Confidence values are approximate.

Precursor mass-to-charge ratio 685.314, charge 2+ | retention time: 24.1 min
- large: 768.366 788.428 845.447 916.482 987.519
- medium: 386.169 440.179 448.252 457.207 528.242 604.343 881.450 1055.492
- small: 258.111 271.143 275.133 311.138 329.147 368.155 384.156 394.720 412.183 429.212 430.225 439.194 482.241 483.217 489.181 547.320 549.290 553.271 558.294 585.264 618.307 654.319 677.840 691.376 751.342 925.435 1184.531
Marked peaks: 768.366 [y7], 881.450 [y8], 1055.492 [y9], 528.242 [y9++], 482.241 [y4], 751.342 [y7-NH3], 1184.531 [y10], 553.271 [y5], 654.319 [y6], 489.181 [b4]
Peptide call: NAEC[Propionamide]INTAGSYR
Match probability: 99%
Other contenders: none in contention
Share of listed intensity explained: 19% | Bond coverage: 7 of 11 | Source protein: Fibrillin-1 (FBN1, P35555) | Location: 1821-1832 | Species: Homo sapiens | Observed mass: 1368.613 Da

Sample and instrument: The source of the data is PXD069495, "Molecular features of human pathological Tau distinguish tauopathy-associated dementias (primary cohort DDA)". Sample organism: Homo sapiens. Sample details: material: cerebral cortex; clinical group: Alzheimer disease; extract: sarkosyl-insoluble fraction. Cleavage enzyme: trypsin. MS used: timsTOF Pro.